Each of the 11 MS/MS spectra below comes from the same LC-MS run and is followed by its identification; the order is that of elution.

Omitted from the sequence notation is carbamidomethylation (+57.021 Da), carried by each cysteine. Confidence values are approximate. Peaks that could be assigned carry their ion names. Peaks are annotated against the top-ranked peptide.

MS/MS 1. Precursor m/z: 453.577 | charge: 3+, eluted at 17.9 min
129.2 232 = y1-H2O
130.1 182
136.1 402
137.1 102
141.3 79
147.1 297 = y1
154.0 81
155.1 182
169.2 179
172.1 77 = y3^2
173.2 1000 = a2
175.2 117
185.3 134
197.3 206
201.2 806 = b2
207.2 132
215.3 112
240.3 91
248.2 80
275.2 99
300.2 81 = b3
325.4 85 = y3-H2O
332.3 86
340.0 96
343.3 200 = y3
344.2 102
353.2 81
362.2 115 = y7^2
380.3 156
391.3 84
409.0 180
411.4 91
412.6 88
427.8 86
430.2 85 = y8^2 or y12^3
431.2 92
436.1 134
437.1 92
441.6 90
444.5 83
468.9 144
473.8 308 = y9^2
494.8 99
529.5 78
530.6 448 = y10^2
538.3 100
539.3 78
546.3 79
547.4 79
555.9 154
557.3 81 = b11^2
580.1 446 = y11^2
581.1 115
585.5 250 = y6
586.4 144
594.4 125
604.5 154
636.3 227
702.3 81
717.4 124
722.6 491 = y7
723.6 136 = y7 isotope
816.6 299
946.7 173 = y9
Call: AEVLSHHGGQPVK
Estimated confidence: 0.99
Backbone bonds with an ion: 8 of 12

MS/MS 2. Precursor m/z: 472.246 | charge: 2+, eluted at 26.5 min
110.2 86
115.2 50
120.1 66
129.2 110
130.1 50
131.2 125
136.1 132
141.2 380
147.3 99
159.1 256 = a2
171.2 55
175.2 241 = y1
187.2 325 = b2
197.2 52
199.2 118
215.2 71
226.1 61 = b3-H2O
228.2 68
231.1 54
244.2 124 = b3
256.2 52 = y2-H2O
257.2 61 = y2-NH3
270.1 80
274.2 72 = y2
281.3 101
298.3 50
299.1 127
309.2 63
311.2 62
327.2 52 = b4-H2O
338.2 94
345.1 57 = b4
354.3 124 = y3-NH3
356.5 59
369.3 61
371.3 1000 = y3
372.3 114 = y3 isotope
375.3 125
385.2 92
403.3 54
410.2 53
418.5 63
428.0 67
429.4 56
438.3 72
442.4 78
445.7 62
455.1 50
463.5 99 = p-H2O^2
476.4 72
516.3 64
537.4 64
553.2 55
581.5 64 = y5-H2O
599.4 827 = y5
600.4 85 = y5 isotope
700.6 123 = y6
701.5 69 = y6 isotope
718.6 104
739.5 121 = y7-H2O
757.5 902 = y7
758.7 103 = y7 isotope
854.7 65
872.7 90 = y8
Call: ADGTEVPVR
Estimated confidence: 0.99
Backbone bonds with an ion: 7 of 8

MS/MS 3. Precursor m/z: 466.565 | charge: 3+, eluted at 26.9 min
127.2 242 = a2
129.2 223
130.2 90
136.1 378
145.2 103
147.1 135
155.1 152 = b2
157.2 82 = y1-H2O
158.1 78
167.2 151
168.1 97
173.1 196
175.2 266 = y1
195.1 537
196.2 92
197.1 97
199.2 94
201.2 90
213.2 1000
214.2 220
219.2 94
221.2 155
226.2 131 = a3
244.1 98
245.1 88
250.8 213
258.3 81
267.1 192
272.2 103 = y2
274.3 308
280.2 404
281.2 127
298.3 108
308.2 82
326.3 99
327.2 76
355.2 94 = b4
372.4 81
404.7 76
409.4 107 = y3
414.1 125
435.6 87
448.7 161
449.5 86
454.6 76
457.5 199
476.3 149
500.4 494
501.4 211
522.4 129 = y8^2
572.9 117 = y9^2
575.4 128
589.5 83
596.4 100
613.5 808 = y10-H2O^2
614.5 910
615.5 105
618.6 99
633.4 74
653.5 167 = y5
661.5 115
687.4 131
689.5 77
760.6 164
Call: GPVTFDKDEHPR
Estimated confidence: 0.99
Backbone bonds with an ion: 7 of 11

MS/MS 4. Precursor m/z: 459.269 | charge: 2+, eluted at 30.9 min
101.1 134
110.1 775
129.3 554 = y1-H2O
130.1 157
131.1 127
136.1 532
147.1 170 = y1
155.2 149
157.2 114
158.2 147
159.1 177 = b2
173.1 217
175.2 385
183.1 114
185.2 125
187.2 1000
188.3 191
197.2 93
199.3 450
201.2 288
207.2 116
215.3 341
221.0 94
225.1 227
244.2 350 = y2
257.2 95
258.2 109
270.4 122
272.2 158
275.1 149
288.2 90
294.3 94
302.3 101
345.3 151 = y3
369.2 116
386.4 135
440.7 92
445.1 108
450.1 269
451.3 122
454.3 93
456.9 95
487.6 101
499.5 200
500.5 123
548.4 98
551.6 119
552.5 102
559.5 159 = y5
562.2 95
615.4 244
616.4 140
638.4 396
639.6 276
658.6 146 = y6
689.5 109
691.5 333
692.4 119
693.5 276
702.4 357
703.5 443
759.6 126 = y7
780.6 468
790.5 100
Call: TGTVTLTPK
Estimated confidence: 0.90
Backbone bonds with an ion: 6 of 8

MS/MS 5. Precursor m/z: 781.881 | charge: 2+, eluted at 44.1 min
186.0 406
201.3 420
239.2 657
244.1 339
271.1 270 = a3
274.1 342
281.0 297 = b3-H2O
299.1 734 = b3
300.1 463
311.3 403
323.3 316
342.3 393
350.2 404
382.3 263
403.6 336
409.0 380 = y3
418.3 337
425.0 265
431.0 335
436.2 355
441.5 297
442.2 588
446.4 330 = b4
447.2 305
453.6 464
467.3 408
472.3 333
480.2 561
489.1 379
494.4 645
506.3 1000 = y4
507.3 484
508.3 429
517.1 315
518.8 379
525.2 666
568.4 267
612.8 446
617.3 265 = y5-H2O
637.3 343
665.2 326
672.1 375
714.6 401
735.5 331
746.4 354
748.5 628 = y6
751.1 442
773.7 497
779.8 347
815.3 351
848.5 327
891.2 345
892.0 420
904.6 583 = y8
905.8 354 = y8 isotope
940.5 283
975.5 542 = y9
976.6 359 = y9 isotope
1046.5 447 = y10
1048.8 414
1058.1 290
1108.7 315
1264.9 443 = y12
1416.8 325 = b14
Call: IGQM(+15.99)AAAGVIEPM(+15.99)DK
Estimated confidence: 0.99
Backbone bonds with an ion: 9 of 14

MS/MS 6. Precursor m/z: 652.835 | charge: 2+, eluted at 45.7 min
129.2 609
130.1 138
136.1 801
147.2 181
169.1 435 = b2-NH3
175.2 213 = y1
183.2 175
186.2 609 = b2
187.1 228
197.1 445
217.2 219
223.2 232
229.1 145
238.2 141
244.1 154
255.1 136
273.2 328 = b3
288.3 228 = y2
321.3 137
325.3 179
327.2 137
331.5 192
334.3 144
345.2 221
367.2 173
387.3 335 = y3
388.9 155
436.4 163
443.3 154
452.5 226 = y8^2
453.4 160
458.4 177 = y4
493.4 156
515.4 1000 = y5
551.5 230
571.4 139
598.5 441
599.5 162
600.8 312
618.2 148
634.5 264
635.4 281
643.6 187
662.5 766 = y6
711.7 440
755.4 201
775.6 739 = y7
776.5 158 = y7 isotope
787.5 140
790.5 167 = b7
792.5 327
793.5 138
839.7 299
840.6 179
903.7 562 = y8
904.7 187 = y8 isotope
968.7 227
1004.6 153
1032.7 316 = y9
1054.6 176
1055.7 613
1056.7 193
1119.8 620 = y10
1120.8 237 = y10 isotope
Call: GQSEQLM(+15.99)GAVLR
Estimated confidence: 0.99
Backbone bonds with an ion: 10 of 11

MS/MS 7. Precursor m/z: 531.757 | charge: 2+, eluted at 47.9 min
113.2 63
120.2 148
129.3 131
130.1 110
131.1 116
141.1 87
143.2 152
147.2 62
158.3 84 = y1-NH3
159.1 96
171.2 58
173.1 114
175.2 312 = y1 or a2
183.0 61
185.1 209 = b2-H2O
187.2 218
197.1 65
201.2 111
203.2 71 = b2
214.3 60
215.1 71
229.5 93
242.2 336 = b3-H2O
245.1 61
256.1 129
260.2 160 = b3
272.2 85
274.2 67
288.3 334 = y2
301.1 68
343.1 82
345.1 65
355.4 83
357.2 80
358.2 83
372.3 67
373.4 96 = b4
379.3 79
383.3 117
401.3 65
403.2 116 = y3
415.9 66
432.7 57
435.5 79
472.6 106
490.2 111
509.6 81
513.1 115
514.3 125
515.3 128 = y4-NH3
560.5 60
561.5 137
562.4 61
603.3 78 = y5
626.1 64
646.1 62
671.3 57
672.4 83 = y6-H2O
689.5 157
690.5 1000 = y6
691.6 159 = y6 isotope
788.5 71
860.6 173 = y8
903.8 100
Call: DSGLSAEDLR
Estimated confidence: 0.99
Backbone bonds with an ion: 6 of 9

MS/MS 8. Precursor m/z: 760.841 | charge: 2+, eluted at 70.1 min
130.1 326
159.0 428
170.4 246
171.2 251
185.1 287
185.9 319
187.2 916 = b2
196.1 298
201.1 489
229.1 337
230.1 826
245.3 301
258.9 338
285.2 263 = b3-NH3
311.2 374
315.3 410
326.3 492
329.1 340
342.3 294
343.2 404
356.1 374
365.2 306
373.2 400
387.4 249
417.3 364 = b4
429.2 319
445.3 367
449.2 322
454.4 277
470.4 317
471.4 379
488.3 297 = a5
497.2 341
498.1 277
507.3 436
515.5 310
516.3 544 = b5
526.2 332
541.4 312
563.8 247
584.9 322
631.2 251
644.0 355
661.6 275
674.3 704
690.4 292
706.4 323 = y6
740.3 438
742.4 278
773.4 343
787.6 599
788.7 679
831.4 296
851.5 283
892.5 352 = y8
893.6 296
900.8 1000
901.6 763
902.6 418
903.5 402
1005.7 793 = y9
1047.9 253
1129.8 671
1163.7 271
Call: ADDDVIDADFKPAE
Estimated confidence: 0.90
Backbone bonds with an ion: 5 of 13

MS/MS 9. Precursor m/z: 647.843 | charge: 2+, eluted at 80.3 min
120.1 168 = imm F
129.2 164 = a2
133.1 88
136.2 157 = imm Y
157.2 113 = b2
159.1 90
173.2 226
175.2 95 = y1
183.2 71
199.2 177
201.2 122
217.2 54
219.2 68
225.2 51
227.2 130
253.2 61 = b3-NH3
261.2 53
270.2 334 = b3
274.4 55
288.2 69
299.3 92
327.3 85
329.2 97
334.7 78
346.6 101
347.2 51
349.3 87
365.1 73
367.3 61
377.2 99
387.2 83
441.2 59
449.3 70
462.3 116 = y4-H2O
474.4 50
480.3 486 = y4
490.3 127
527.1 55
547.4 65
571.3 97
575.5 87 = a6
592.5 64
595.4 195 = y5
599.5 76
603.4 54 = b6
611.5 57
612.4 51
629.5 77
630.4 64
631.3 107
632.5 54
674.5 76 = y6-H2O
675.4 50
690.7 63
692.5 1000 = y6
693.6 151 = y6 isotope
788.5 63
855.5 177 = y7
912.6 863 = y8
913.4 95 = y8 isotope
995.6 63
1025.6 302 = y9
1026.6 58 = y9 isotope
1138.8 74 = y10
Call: GVILGYPDGTFR
Estimated confidence: 0.99
Backbone bonds with an ion: 8 of 11

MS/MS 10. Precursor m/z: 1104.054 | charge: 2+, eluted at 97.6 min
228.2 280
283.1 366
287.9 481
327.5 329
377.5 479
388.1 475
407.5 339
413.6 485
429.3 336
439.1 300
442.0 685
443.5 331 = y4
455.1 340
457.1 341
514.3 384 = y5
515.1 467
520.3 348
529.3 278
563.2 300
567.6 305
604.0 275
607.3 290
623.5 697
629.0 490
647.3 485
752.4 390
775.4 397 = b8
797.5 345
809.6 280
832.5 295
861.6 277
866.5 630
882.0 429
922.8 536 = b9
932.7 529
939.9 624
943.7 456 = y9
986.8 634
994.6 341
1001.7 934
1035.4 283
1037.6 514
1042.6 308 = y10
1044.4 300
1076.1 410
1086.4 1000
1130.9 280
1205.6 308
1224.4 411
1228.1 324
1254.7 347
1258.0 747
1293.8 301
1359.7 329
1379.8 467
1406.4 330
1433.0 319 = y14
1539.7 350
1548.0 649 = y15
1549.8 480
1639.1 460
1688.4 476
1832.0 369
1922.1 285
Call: VTSGPFADFSGVVSEVNAPQAK
Estimated confidence: 0.90
Backbone bonds with an ion: 7 of 21

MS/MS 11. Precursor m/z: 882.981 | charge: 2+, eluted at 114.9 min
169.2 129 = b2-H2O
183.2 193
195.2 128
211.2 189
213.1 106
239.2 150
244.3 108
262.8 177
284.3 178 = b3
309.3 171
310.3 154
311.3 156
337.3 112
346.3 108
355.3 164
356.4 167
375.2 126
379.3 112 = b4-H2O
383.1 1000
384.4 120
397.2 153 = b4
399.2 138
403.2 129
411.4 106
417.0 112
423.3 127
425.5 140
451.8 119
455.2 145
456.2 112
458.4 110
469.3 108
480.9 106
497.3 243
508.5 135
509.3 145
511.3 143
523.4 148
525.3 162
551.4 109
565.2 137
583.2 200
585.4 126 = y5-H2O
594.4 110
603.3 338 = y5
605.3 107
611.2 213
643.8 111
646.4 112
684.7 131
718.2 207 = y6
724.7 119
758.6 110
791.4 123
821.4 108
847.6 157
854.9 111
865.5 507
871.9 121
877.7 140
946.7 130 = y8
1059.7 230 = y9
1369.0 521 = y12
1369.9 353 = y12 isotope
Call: GEPIPLVLLDDPSPFR
Estimated confidence: 0.90
Backbone bonds with an ion: 6 of 15

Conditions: Digestion protease: trypsin. For these spectra the fragmentation method was HCD. Fragment masses are of low resolution, good to about 0.5 m/z.